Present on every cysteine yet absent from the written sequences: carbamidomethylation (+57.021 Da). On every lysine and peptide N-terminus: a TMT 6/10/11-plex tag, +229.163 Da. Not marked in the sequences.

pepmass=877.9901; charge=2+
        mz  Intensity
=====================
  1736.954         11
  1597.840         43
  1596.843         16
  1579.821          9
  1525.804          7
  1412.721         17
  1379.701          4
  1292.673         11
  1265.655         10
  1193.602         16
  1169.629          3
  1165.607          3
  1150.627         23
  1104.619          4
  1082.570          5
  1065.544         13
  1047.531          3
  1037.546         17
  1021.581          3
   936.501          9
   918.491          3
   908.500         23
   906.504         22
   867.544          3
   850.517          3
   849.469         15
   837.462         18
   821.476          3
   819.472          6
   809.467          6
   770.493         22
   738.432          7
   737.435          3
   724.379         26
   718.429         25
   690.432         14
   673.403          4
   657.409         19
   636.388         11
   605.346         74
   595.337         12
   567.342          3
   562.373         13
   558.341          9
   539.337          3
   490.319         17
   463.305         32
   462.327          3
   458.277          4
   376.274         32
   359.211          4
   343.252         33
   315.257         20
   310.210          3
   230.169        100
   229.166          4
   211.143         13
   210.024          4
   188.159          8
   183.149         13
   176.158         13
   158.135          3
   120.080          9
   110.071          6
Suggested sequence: LFDLMSEQVSK 99%
Modified residues: only the fixed ones
Elemental formula: C73[13C]8H133N15[15N]2O23S
Theoretical neutral mass: 1753.9690 Da
Precursor mass error: -1.9 ppm
Intensity explained: 64%
Bonds covered: 10 of 10
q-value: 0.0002
Protein match: Vacuolar protein sorting-associated protein 35 (NEMVEDRAFT_v1g161846, A7RRD4)
Stretches of unproven order: none
Labelled peaks:
- 120.080: immonium F
- 230.169: whole tag
- 315.257: a1
- 343.252: b1
- 376.274: y1
- 462.327: a2
- 463.305: y2
- 490.319: b2
- 562.373: y3
- 605.346: b3
- 673.403: y4-NH3
- 690.432: y4
- 718.429: b4
- 819.472: y5
- 821.476: a5
- 849.469: b5
- 906.504: y6
- 908.500: a6
- 918.491: b6-H2O
- 936.501: b6
- 1037.546: y7
- 1047.531: b7-H2O
- 1065.544: b7
- 1150.627: y8
- 1165.607: a8
- 1193.602: b8
- 1265.655: y9
- 1292.673: b9
- 1379.701: b10
- 1412.721: y10

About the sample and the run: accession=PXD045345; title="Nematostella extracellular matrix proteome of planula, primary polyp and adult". Material from Nematostella vectensis was analysed. Experimental condition: material: decellularized mesoglea (extracellular matrix). The enzyme used for digestion was trypsin. For these measurements the instrument was Q Exactive.